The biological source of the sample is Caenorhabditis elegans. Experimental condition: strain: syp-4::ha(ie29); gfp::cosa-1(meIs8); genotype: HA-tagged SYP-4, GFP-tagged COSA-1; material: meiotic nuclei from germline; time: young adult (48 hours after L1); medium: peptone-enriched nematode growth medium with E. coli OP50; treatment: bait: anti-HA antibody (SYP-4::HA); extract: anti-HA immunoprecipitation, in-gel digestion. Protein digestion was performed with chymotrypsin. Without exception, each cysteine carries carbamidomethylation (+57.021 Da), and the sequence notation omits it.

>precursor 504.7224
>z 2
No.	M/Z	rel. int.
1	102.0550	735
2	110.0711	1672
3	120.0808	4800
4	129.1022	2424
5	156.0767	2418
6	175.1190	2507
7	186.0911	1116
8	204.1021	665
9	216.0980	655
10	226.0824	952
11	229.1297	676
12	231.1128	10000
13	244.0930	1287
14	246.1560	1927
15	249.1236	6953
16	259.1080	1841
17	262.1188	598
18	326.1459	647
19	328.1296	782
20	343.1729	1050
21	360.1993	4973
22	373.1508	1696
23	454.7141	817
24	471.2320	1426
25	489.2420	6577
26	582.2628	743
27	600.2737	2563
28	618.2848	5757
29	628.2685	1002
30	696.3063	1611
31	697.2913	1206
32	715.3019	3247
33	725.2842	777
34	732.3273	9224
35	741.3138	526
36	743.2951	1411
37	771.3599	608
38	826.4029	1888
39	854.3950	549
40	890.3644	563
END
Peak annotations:
a1	102.06
imm. F	120.08
y1	175.12
NE-CO internal	216.10
NE-H2O internal	226.08
y2-NH3	229.13
NE internal	244.09
y2	246.16
a2	249.12
b2-H2O	259.11
FN internal	262.12
y3-NH3	343.17
y3	360.20
b3-H2O	373.15
y4-H2O	471.23
y4	489.24
y5-H2O	600.27
y5	618.28
y6-NH3	715.30
y6	732.33
Top hit: EFNEENAR, 99%
Modifications: none
Molecular formula: C41H61N13O17
Monoisotopic mass: 1007.4308 Da
Precursor error: -0.6 ppm
Explained intensity: 65%
Bonds covered: 6 of 7
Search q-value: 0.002
Cleavage: one end was not made by the enzyme